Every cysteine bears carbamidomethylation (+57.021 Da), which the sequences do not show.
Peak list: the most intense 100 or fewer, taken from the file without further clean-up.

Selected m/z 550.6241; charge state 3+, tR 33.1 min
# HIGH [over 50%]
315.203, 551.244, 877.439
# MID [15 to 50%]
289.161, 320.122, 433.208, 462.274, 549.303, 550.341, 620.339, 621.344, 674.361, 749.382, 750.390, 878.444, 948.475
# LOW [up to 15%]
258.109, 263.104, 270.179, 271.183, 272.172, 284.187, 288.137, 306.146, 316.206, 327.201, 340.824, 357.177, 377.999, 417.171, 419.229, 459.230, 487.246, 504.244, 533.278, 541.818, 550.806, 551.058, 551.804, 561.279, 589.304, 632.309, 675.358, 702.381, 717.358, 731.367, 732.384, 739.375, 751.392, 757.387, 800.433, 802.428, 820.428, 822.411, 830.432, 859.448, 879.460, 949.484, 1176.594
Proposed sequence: GVIGFDLAGAEASFPAK
Reliability: 0.99
Modifications: none
Formula: C76H116N18O23
Monoisotopic mass: 1648.8461 Da
Matched intensity: 61%
Cleavages seen: 11 of 16
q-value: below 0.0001
Protein match: adenosine deaminase (add, Q1DC52)
Position in protein: 165-181
Organism: Myxococcus xanthus
Residues the ladder does not order: G1-I3, A12-S13, P15-K17
Peak annotations:
m/z 315.203: y(3)
m/z 877.439: y(9)
m/z 620.339: y(6)
m/z 948.475: y(10)
m/z 749.382: y(7)
m/z 878.444: y(9) M+1
m/z 320.122: GFD internal
m/z 462.274: y(4)
m/z 433.208: IGFD internal
m/z 621.344: y(6) M+1
m/z 750.390: y(7) M+1
m/z 820.428: y(8)
m/z 316.206: y(3) M+1
m/z 949.484: y(10) M+1
m/z 731.367: y(7)-H2O
m/z 702.381: b(7)
m/z 589.304: b(6)
m/z 306.146: ASF internal
m/z 258.109: GAE internal
m/z 357.177: DLAG internal
m/z 270.179: b(3)
m/z 288.137: ASF-H2O internal
m/z 830.432: b(9)
m/z 1176.594: y(12)
m/z 263.104: FD internal
m/z 327.201: b(4)
m/z 751.392: y(7) M+2

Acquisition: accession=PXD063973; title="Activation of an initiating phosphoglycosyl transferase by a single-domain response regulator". Organism(s): Myxococcus xanthus DK 1622. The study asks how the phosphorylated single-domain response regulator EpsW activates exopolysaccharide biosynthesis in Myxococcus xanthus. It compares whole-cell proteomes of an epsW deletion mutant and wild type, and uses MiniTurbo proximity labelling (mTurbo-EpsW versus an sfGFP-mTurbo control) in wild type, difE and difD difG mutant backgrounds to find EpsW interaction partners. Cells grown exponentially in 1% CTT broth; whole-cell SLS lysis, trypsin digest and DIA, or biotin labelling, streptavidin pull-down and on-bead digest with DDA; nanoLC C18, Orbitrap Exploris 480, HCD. Experimental condition: strain: DK1622 background; material: cells. Proteins were cut into peptides with trypsin. MS instrument: Orbitrap Exploris 480 | fragmentation: HCD.